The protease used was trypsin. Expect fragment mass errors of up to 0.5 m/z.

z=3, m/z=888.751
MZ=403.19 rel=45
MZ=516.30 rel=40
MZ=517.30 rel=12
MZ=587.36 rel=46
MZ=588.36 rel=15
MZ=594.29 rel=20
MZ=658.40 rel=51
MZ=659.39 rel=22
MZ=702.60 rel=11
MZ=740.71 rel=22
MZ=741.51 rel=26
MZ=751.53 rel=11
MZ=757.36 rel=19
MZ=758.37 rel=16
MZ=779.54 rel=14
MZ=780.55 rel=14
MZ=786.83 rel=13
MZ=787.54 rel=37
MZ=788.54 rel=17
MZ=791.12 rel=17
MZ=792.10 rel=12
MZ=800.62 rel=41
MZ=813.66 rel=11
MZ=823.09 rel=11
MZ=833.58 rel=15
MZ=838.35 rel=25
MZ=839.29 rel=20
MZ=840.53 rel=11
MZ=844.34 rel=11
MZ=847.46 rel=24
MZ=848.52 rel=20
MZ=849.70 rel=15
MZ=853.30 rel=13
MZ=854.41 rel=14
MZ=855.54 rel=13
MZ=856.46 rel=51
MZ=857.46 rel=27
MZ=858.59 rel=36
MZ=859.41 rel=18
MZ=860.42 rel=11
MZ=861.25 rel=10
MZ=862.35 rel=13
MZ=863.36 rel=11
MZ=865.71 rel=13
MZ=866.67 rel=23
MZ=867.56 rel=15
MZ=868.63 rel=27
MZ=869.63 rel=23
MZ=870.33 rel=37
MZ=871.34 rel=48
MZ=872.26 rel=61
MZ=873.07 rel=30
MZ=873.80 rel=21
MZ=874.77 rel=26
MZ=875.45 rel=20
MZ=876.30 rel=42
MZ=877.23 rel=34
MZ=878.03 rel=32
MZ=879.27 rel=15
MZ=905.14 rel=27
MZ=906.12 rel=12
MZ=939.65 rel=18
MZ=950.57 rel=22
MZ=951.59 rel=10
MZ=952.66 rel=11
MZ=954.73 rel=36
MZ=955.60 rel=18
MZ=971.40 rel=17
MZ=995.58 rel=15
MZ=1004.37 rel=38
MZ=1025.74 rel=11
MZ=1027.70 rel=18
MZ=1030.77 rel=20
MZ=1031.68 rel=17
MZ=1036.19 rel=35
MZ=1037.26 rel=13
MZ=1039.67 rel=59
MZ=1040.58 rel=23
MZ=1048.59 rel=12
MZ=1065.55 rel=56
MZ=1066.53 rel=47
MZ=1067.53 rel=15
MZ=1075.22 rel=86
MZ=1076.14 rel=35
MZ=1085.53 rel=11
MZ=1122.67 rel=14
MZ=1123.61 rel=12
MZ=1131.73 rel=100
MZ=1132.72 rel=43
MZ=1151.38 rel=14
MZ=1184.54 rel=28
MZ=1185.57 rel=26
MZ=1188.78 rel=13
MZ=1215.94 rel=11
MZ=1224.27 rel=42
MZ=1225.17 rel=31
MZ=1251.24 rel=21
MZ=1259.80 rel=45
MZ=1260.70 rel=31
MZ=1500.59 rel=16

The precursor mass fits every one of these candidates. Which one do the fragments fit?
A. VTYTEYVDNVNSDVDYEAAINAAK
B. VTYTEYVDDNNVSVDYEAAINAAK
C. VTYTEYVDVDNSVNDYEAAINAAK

The peptide is VTYTEYVDNVNSDVDYEAAINAAK (A). How many b and y ions does each candidate match? 20 for A, 18 for B and 18 for C.

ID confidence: 99%
Annotated peaks: y4 at 403.19; y5 at 516.30; y5 M+1 at 517.30; y6 at 587.36; y6 M+1 at 588.36; b5 at 594.29; y7 at 658.40; y7 M+1 at 659.39; b6 at 757.36; y8 at 787.54; y8 M+1 at 788.54; b14^2+ at 800.62; y16^2+ at 847.46; b7 at 856.46; b7 M+1 at 857.46; y17^2+ at 905.14; b16^2+ at 939.65; y9 at 950.57; y9 M+1 at 951.59; y18^2+ at 954.73; b8 at 971.40; b17^2+ at 1004.37; y19^2+ at 1036.19; b18^2+ at 1039.67; y10 at 1065.55; y10 M+1 at 1066.53; b19^2+ at 1075.22; b9 at 1085.53; b20-H2O^2+ at 1122.67; b20^2+ at 1131.73; y21^2+ at 1151.38; b10 at 1184.54; b10 M+1 at 1185.57; b21^2+ at 1188.78; b22^2+ at 1224.27; b23^2+ at 1259.80; b13 at 1500.59